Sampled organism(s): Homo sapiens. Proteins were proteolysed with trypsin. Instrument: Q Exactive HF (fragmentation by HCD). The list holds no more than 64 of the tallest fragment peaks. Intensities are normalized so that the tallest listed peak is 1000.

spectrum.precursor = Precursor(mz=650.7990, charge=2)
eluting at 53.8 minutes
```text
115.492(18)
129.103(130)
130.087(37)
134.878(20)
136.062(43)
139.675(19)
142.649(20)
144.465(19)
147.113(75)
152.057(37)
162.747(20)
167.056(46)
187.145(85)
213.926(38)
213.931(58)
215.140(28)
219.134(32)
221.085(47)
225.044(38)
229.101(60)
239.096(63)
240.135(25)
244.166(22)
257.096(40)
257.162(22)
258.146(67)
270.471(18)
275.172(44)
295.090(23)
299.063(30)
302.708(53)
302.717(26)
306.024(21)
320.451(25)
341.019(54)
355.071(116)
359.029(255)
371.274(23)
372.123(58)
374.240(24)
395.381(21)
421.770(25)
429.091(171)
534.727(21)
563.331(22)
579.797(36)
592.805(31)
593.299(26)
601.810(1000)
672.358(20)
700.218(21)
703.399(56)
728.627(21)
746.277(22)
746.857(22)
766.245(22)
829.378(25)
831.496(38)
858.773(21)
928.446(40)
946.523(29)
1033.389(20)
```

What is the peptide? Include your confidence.
(ac)-T(ph)MDKSELVQK, probability 99%

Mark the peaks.
129.103 -> y1-H2O | 130.087 -> y1-NH3 | 147.113 -> y1 | 257.096 -> b2-H3PO4 | 257.162 -> y2-H2O | 258.146 -> y2-NH3 | 275.172 -> y2 | 355.071 -> b2 | 372.123 -> b3-H3PO4 | 374.240 -> y3 | 601.810 -> precursor-H3PO4++ | 703.399 -> y6 | 829.378 -> b7-H3PO4 | 831.496 -> y7 | 928.446 -> b8-H3PO4 | 946.523 -> y8